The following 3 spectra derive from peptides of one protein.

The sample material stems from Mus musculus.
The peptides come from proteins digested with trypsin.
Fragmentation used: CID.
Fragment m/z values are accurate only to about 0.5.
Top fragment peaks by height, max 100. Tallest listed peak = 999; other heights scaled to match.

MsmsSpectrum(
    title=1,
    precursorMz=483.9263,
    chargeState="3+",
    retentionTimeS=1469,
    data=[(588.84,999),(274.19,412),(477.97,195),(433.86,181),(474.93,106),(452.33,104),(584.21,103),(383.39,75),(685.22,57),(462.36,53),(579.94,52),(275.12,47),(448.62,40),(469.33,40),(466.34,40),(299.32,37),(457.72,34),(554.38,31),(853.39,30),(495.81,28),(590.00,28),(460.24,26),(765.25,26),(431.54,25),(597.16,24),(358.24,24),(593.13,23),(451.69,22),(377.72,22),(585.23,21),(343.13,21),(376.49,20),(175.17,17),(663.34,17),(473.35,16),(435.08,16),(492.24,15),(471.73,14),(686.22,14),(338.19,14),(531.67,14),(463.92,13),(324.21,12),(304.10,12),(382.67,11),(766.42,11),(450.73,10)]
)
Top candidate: (+229.16)-QPETPAHADVR, probability 0.99
Matched peaks:
- y2, 274.19
- y4, 460.24
- y5, 597.16
- y7, 765.25
- y8 2+, 433.86
- b1, 358.24
- b3, 584.21
- b4, 685.22
- b6, 853.39
- b7 2+, 495.81
- b9 2+, 588.84
- precursor-H2O 3+, 477.97
- b3 isotope, 585.23
- b4 isotope, 686.22
- y7 isotope, 766.42

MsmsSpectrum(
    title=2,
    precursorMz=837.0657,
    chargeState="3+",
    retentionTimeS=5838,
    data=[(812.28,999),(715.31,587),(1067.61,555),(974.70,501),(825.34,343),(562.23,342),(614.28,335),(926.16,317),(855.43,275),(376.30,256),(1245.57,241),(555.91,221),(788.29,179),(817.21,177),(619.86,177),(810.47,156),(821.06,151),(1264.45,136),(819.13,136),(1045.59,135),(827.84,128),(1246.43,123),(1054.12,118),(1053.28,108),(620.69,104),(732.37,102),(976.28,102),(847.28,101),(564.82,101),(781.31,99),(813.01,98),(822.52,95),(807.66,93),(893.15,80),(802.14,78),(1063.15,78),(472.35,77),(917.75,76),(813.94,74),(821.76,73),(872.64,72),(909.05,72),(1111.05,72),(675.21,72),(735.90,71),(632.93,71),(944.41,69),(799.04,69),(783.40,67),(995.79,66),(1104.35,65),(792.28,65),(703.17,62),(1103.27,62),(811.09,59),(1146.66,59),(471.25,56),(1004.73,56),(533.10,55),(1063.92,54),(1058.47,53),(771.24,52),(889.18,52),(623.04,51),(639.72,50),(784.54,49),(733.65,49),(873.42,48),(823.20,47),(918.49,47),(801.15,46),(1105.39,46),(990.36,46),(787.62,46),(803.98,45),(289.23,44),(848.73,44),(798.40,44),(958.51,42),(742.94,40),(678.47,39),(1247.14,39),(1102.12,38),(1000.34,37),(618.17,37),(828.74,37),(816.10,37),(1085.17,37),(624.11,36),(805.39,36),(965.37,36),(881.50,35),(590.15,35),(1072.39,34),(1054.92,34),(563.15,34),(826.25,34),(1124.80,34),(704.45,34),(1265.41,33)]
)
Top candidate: (+229.16)-LDASQEATTVC(+57.02)QEDGLWSNR, probability 0.99
Matched peaks:
- y2, 289.23
- y3, 376.30
- y4, 562.23
- y5, 675.21
- y6, 732.37
- y7, 847.28
- y8, 976.28
- y9, 1104.35
- y10, 1264.45
- y10 2+, 632.93
- y13 2+, 783.40
- y14 2+, 819.13
- b7, 944.41
- b8, 1045.59
- b9, 1146.66
- b10, 1245.57
- b16 2+, 974.70
- b17 2+, 1067.61
- y6-NH3, 715.31
- b6-H2O, 855.43
- b10-H2O 2+, 614.28
- y4 isotope, 563.15
- y9 isotope, 1105.39
- b10 isotope, 1246.43
- y10 isotope, 1265.41

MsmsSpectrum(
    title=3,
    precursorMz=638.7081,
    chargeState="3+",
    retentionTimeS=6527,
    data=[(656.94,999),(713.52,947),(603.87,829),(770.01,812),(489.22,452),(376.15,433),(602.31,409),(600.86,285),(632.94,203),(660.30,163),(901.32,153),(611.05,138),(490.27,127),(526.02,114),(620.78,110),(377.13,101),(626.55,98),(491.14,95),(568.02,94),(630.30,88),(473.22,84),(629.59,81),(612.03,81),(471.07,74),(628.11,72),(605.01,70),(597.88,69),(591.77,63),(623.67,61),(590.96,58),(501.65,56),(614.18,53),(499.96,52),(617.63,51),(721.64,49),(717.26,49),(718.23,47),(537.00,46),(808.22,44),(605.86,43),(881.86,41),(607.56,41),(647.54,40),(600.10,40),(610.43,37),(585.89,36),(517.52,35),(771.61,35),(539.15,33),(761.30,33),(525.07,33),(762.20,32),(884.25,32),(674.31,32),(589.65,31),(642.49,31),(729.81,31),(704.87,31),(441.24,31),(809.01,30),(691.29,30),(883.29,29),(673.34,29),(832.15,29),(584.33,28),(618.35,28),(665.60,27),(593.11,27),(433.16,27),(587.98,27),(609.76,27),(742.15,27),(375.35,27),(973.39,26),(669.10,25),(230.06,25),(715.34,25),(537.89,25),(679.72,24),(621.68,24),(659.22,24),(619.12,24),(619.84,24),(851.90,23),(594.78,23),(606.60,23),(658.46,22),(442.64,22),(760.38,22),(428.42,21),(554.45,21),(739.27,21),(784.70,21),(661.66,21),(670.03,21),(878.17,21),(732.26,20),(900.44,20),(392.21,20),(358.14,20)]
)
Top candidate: (+229.16)-VWDGPVDSNILLK(+229.16), probability 0.99
Matched peaks:
- y1, 376.15
- y2, 489.22
- y3, 602.31
- y4, 715.34
- b3, 630.30
- b6, 883.29
- b10 2+, 656.94
- b11 2+, 713.52
- b12 2+, 770.01
- precursor-H2O 3+, 632.94
- y1 isotope, 377.13
- y2 isotope, 490.27

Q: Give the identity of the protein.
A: CUB and sushi domain-containing protein 1 (Csmd1, Q923L3).